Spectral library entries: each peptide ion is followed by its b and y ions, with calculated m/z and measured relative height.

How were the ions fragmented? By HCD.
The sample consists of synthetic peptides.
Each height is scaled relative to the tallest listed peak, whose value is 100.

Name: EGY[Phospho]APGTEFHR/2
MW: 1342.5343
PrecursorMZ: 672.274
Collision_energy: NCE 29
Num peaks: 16
175.119 10 y1
187.071 3 b2
312.178 5 y2
422.209 38 y7(2+)
430.101 18 b3
457.728 8 y8(2+)
459.246 9 y3
501.138 12 b4
579.242 4 y9(2+)
588.289 8 y4
607.753 4 y10(2+)
689.337 7 y5
746.358 12 y6
843.411 100 y7
914.448 17 y8
1157.478 1 y9

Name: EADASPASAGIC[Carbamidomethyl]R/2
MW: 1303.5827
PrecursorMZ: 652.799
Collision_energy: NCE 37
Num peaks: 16
175.119 6 y1
201.087 4 b2
316.114 10 b3
335.150 5 y2
387.151 2 b4
416.211 6 y8(2+)
448.234 2 y3
474.183 1 b5
505.255 11 y4
576.292 9 y5
663.324 21 y6
734.361 14 y7
831.414 100 y8
918.446 24 y9
989.483 8 y10
1104.510 7 y11

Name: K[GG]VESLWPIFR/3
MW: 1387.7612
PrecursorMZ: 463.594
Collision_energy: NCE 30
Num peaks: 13
175.119 5 y1
266.666 30 y4(2+)
322.187 11 y2
342.214 2 b2
359.705 1 y5(2+)
429.229 2 b6(2+)
435.271 14 y3
471.256 3 b3
532.324 100 y4
558.288 5 b4
671.372 36 b5
718.404 6 y5
857.452 4 b6

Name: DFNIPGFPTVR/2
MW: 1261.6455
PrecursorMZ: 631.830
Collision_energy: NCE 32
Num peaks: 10
175.119 2 y1
263.103 21 b2
377.146 31 b3
387.219 5 y7(2+)
472.288 5 y4
490.230 3 b4
676.378 5 y6
773.430 100 y7
886.515 3 y8
1000.557 2 y9

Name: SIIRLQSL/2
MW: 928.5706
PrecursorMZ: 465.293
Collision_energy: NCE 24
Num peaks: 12
132.102 33 y1
201.123 35 b2
219.134 33 y2
347.193 2 y3
356.229 4 b6(2+)
399.745 7 b7(2+)
470.309 6 b4
583.393 8 b5
616.378 14 y5
711.451 47 b6
729.462 100 y6
798.483 18 b7

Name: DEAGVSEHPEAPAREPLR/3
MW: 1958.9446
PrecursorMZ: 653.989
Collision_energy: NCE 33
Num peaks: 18
175.119 9 y1
245.077 41 b2
316.114 11 b3
373.135 22 b4
385.256 8 y3
455.267 16 y8(2+)
472.204 2 b5
519.788 3 y9(2+)
568.315 57 y10(2+)
636.844 40 y11(2+)
701.365 14 y12(2+)
744.881 100 y13(2+)
794.416 18 y14(2+)
822.926 53 y15(2+)
825.337 3 b8
858.445 42 y16(2+)
909.526 2 y8
1135.622 3 y10

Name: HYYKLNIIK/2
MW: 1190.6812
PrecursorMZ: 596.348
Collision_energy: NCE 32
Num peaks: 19
147.113 53 y1
260.197 34 y2
301.130 100 b2
373.281 5 y3
410.211 8 b6(2+)
464.193 18 b3
466.753 33 b7(2+)
487.324 12 y4
523.295 20 b8(2+)
527.818 14 y8(2+)
592.288 7 b4
600.408 12 y5
705.372 11 b5
728.503 15 y6
819.415 20 b6
891.566 72 y7
932.499 28 b7
1045.583 12 b8
1054.630 45 y8

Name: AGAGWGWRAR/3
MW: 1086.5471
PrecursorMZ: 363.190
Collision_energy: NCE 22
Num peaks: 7
129.066 10 b2
200.103 2 b3
323.183 3 y5(2+)
416.222 6 y6(2+)
444.733 33 y7(2+)
480.252 53 y8(2+)
508.762 100 y9(2+)

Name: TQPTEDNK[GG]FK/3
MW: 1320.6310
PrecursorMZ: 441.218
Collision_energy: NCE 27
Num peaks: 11
147.113 10 y1
230.114 55 b2
294.181 22 y2
428.214 1 b4
498.243 4 y7(2+)
536.319 10 y3
546.770 100 y8(2+)
650.362 8 y4
765.389 12 y5
894.432 23 y6
995.479 29 y7

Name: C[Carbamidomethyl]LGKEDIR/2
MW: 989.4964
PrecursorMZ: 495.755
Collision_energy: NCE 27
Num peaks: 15
175.119 5 y1
274.122 12 b2
288.203 100 y2
331.143 5 b3
359.198 3 y6(2+)
403.230 2 y3
415.740 5 y7(2+)
459.238 1 b4
532.273 8 y4
588.281 2 b5
660.367 5 y5
703.308 65 b6
717.389 48 y6
816.392 1 b7
830.473 2 y7

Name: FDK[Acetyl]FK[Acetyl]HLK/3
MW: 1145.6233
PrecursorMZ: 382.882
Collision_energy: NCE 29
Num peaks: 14
147.113 41 y1
199.132 7 y3(2+)
260.197 38 y2
263.103 9 b2
357.719 15 y5(2+)
397.256 51 y3
433.208 36 b3
442.771 73 y6(2+)
444.224 5 b6(2+)
500.285 93 y7(2+)
567.361 54 y4
580.277 2 b4
714.430 100 y5
887.441 2 b6

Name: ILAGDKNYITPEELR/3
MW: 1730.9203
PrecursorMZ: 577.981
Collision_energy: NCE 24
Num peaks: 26
175.119 1 y1
227.175 32 b2
288.203 4 y2
298.213 4 b3
322.174 40 y5(2+)
372.698 18 y6(2+)
417.246 2 y3
438.235 7 b8(2+)
470.261 1 b5
494.777 3 b9(2+)
545.301 13 b10(2+)
546.288 4 y4
631.841 2 y10(2+)
643.341 79 y5
689.354 1 y11(2+)
712.399 4 b7
717.865 10 y12(2+)
744.389 57 y6
753.383 100 y13(2+)
809.925 19 y14(2+)
857.473 5 y7
875.462 28 b8
988.546 8 b9
1020.536 1 y8
1089.594 6 b10
1134.579 2 y9

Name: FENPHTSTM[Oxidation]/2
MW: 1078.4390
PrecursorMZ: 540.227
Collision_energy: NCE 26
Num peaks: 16
166.053 37 y1
267.101 14 y2
277.118 94 b2
354.133 6 y3
391.161 22 b3
402.171 6 y7(2+)
455.181 8 y4
466.693 4 y8(2+)
592.240 47 y5
625.273 10 b5
689.292 71 y6
726.321 7 b6
803.335 100 y7
813.353 8 b7
914.400 22 b8
932.378 27 y8